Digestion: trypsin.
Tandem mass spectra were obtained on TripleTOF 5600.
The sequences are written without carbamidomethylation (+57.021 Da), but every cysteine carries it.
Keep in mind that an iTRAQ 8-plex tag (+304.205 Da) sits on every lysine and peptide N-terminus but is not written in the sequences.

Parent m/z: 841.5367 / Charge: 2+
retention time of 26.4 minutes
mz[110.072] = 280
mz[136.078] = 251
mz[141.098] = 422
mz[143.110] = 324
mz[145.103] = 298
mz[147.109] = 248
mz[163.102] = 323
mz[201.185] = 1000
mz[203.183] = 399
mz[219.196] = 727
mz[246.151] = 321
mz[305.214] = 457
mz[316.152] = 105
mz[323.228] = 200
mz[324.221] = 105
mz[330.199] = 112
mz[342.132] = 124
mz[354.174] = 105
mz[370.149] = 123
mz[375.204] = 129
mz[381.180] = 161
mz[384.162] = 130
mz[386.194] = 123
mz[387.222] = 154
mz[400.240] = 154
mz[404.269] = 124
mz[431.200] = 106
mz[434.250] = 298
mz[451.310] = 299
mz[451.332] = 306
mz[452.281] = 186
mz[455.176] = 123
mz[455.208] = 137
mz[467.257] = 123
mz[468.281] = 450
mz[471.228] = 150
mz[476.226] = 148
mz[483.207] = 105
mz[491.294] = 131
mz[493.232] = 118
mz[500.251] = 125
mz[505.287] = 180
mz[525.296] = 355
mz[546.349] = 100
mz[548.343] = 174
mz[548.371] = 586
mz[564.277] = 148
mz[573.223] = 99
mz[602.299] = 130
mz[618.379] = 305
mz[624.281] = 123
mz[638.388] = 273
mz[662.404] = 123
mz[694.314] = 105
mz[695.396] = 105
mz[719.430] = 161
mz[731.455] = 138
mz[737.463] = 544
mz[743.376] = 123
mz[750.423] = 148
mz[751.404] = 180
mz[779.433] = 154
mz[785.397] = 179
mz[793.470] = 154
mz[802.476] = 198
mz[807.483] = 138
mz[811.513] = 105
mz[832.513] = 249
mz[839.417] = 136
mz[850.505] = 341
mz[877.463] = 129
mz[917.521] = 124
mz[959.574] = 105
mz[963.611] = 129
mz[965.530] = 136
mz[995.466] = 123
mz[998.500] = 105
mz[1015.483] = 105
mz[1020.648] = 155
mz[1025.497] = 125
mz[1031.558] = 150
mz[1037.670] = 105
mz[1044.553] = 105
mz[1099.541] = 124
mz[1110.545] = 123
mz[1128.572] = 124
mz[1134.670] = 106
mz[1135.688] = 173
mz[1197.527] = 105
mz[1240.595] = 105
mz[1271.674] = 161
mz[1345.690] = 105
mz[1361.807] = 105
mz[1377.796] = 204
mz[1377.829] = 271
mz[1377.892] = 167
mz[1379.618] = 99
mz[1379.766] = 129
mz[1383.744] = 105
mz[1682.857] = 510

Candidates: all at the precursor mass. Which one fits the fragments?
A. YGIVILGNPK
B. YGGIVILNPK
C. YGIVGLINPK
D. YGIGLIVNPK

Candidate A. Count of matched b and y ions: 12 for A, 8 for B, 9 for C and 9 for D.

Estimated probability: 0.99
Peaks accounted for: 548.371 [y_2] | 737.463 [b_4] | 468.281 [b_1] | 525.296 [b_2] | 451.310 [y_1] | 638.388 [b_3] | 136.078 [imm. Y] | 832.513 [y_5] | 719.430 [y_4] | 1020.648 [b_7] | 963.611 [b_6] | 662.404 [y_3] | 1134.670 [b_8]